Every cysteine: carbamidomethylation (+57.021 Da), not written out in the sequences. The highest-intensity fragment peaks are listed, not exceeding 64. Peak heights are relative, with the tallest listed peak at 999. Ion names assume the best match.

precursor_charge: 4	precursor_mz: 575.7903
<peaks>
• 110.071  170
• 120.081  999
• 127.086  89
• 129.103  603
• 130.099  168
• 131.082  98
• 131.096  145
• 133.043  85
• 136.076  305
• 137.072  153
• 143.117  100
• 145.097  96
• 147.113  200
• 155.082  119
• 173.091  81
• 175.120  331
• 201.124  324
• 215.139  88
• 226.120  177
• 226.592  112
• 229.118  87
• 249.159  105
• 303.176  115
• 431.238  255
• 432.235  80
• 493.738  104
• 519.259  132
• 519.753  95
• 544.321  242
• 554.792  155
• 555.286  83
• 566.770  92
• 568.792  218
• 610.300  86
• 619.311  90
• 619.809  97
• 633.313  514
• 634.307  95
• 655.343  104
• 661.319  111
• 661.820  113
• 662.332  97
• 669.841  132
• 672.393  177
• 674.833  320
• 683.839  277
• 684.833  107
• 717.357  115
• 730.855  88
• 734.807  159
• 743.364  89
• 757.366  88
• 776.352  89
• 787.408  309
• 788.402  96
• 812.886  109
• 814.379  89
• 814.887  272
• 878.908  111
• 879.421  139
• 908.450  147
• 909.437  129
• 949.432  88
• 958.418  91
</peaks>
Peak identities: 175.120 (y1 +R) | 303.176 (y2 +Q) | 431.238 (y3 +Q) | 544.321 (y4 +L) | 787.408 (y6 +DQ) | 519.259 (b10++) | 568.792 (b11++ +V) | 633.313 (b12++ +E) | 683.839 (b13++ +T) | 757.366 (b14++ +F) | 814.887 (b15++ +D) | 878.908 (b16++ +Q) | 674.833 (b13-H2O++) | 127.086 (internal PG-CO) | 155.082 (internal PG) | 201.124 (internal TV) | 229.118 (internal VE) | 110.071 (immonium H) | 120.081 (immonium F)
Candidate sequences:
#1 RHSGRPGGMTVETFDQLQQR, probability 0.99
Elemental formula: C95H154N34O31S
Error: +3.5 ppm
Bond coverage: 10 of 19
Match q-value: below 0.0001
Protein: Large ribosomal subunit protein uL13c (RPL13, Q9SYL9)
Residues: 166-185
Taxon: Arabidopsis thaliana
Neutral mass: 2299.132 Da
Residues the ladder does not order: R1-T10

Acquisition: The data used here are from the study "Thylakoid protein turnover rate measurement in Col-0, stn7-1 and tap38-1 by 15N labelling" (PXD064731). Taxonomy: Arabidopsis thaliana. Thylakoid proteins reduced (TCEP), alkylated (iodoacetamide), trypsin in-solution digest, C18 desalting; nano-LC (Ultimate 3000, PepMap C18) on Orbitrap Exploris 240 with a long acetonitrile gradient; 15N metabolic labelling for turnover. Experimental condition: strain: Col-0; genotype: wild type; treatment: 15N metabolic labelling. Digestion: trypsin. Which instrument and fragmentation? Orbitrap Exploris 240 and HCD.